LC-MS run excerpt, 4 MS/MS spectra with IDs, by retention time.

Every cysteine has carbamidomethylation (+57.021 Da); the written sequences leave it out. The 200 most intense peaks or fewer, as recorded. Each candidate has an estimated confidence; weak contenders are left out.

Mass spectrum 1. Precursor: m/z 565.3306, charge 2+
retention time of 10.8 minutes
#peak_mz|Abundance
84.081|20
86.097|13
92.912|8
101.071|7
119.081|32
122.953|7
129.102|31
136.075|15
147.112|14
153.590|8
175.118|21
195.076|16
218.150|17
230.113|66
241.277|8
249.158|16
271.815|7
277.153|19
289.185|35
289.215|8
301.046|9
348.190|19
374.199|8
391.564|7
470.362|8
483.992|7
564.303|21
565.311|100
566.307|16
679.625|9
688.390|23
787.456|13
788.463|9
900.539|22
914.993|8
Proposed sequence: TQIVVDAQKK, highly likely
Molecular formula: C49H88N14O16
Matched intensity: 34%
Protein match: Uncharacterized protein (NITMOv2_3625, A0A0K2GHC7)
Fragment matches: y1 = 147.112, y6 = 688.390, y7 = 787.456, y8 = 900.539, b2 = 230.113, y1-H2O = 129.102, immonium K-NH3 = 84.081, immonium L/I = 86.097, immonium Q = 101.071, y7+i = 788.463

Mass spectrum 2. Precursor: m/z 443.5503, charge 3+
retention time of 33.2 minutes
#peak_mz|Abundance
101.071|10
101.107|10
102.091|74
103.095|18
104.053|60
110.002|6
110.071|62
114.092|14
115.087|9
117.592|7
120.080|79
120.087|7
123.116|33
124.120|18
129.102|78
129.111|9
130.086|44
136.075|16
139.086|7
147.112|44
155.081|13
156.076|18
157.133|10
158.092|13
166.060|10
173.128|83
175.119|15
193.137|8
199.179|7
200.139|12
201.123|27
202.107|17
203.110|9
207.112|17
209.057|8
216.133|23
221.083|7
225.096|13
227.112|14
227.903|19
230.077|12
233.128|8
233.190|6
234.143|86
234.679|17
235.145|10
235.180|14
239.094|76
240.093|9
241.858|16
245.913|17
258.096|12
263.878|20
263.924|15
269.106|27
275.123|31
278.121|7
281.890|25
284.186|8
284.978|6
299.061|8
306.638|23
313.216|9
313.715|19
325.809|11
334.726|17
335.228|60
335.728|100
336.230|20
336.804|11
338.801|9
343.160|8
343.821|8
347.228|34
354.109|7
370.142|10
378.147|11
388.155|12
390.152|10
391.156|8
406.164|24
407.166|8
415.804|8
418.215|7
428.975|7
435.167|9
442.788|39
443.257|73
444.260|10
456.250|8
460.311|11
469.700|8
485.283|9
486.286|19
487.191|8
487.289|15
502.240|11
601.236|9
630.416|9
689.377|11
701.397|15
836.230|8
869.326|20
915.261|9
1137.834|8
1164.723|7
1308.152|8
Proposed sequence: MHHSFDNLLSK, almost certain
Molecular formula: C58H89N17O17S
Matched intensity: 32%
Protein match: Glycosyltransferase (NITMOv2_4084, A0A0K2GIN6)
Fragment matches: y1 = 147.112, y2 = 234.143, y3 = 347.228, y4 = 460.311, y6 = 689.377, b2 = 269.106, b3 = 406.164, b6(2+) = 378.147, b7 = 869.326, b7(2+) = 435.167, y1-H2O = 129.102, y1-NH3 = 130.086, y2-H2O = 216.133, b3-H2O = 388.155, internal DNL = 343.160, internal HSFD = 487.191, immonium K = 101.107, immonium M = 104.053, immonium H = 110.071, immonium F = 120.080, y2+i = 235.145, b3+i = 407.166

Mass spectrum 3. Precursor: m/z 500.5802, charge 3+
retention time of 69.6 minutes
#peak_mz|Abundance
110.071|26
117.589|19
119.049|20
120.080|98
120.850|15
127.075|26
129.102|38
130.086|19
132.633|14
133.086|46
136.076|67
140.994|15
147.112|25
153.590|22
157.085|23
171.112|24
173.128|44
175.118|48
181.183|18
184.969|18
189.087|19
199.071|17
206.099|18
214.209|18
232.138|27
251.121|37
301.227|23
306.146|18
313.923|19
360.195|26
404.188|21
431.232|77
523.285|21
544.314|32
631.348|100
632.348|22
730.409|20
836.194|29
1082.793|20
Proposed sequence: MFADYAAVSIANAR, highly likely
Molecular formula: C66H102N18O20S
Matched intensity: 46%
Protein match: Transcriptional regulator, NifA subfamily, Fis Family (NITMOv2_4144, A0A0K2GHW8)
Fragment matches: y1 = 175.118, y3 = 360.195, y4 = 431.232, y5 = 544.314, y6 = 631.348, y7 = 730.409, a2 = 251.121, internal AV = 171.112, immonium F = 120.080, immonium Y = 136.076, y6+i = 632.348

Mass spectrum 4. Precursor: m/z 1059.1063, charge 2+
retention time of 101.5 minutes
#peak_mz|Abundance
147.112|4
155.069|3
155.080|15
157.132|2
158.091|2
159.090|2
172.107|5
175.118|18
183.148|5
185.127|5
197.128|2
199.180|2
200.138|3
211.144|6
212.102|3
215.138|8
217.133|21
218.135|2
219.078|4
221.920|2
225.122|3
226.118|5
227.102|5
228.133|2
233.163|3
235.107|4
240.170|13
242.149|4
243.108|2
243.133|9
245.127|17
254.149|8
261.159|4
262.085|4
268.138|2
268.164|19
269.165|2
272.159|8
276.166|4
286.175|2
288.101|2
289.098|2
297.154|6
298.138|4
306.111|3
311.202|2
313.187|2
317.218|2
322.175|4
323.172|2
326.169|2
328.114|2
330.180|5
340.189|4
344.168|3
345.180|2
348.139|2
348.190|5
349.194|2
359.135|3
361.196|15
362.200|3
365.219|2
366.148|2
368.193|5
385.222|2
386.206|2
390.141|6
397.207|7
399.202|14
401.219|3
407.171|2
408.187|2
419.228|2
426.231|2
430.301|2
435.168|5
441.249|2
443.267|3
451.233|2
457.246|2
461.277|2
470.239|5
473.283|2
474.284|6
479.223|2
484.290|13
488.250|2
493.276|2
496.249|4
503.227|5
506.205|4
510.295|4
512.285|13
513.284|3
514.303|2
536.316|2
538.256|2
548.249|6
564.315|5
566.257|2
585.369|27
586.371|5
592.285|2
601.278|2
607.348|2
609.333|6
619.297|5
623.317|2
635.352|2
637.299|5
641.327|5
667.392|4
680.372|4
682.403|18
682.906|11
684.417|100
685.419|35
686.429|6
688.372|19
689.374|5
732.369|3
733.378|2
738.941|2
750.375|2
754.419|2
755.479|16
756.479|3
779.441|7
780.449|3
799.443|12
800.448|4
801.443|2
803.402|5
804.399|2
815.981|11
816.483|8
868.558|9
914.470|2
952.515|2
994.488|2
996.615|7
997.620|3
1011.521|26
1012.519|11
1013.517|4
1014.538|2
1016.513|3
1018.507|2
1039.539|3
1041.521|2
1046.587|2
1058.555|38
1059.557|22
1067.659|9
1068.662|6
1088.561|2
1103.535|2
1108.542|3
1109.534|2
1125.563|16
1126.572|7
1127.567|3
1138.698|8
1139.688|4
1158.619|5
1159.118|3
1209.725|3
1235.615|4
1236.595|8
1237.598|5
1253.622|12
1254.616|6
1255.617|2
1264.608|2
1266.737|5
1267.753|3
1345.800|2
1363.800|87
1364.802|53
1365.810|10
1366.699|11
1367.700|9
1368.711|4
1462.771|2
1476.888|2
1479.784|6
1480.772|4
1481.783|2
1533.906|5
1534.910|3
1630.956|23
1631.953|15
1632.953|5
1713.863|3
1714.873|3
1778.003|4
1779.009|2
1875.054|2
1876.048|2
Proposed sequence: EIPFPGLPGAAAQIAVPLVTR, almost certain
Molecular formula: C99H161N25O26
Matched intensity: 38%
Protein match: Putative phytochrome sensor protein (NITMOv2_0464, A0A0K2G7K2)
Fragment matches: y1 = 175.118, y2 = 276.166, y5 = 585.369, y7 = 755.479, y8 = 868.558, y9 = 996.615, y10 = 1067.659, y11 = 1138.698, y12 = 1209.725, y13 = 1266.737, y14 = 1363.800, y14(2+) = 682.403, y15 = 1476.888, y15(2+) = 738.941, y16 = 1533.906, y17 = 1630.956, y17(2+) = 815.981, b2 = 243.133, b3 = 340.189, b6 = 641.327, y1-NH3 = 158.091, y14-H2O = 1345.800, b2-H2O = 225.122, b3-H2O = 322.175, b6-H2O = 623.317, a2 = 215.138, internal PGA = 226.118, internal PGL = 268.164, internal PGAA = 297.154, internal AQI = 313.187, internal PGLP = 365.219, internal PGAAA = 368.193, internal PFPG = 399.202, internal PGLPGA = 493.276, internal PGAAAQ = 496.249, internal PFPGL = 512.285, internal PFPGLP = 609.333, internal PGL+i = 269.165, internal PFPGL+i = 513.284, y5+i = 586.371, y14(2+)+i = 682.906, y7+i = 756.479, y17(2+)+i = 816.483, y9+i = 997.620, y10+i = 1068.662, y14+i = 1364.802, y14+2i = 1365.810, y16+i = 1534.910, y17+i = 1631.953, y17+2i = 1632.953
Apparently also in the isolation window: IASMSFLLQNPDDPIIWR [z=2] - b2 = 185.127, b3 = 272.159, y2 = 361.196, y3 = 474.284, b6 = 637.299, y5 = 684.417, y6 = 799.443, y7 = 914.470, y8 = 1011.521, y9 = 1125.563, y10 = 1253.622, y11 = 1366.699, y12 = 1479.784

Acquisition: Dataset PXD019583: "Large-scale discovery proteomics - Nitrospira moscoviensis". Sampled organism(s): Nitrospira moscoviensis. Cleaved with trypsin. What were the spectra measured on? Q Exactive.